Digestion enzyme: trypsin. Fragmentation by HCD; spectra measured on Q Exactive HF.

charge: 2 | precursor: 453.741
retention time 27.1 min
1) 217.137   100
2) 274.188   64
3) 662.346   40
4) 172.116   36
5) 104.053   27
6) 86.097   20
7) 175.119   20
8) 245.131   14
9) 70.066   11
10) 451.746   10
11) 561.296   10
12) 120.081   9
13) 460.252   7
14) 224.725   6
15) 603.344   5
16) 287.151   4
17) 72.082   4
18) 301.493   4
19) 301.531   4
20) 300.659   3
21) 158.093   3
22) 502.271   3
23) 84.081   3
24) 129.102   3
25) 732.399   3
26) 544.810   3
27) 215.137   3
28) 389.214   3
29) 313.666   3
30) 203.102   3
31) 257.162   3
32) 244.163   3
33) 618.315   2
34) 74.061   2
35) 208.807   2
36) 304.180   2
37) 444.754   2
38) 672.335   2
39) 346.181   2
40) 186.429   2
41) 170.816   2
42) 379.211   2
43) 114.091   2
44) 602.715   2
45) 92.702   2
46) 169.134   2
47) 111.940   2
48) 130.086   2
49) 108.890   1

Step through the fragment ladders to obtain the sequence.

A neutral mass of 905.467 Da follows from the precursor at m/z 453.741 with charge 2+.

y series (read from the C-terminus; start 19.018, water plus a proton):
y1 175.119: +156.101 = R
y2 274.188: +99.069 = V
y3 389.214: +115.026 = D
y4 460.252: +71.038 = A
y5 561.296: +101.044 = T
y6 662.346: +101.050 = T
Final y -> MH+: 244.13 = a gap that fits F + P, or L/I + M (order open)

b series, read from the N-terminus, beginning at a proton (1.007):
b2 245.131: +244.124 = a gap that fits F + P, or L/I + M (order open)
b3 346.181: +101.050 = T

These steps get as far as <gap 244.124>TTADVR, leaving the gaps open.

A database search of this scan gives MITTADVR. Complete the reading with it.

- MI: calculated 244.125, observed 244.124
Calculated mass 905.464 Da; observed 905.467 Da.

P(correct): 99%
Marked peaks: 72.08 (immonium V), 74.06 (immonium T), 86.10 (immonium L/I), 104.05 (immonium M), 158.09 (y1-17), 175.12 (y1), 203.10 (internal TT), 215.14 (internal IT), 217.14 (a2), 245.13 (b2), 257.16 (y2-17), 274.19 (y2), 346.18 (b3), 379.21 (y7-18(2+)), 389.21 (y3), 460.25 (y4), 561.30 (y5), 662.35 (y6)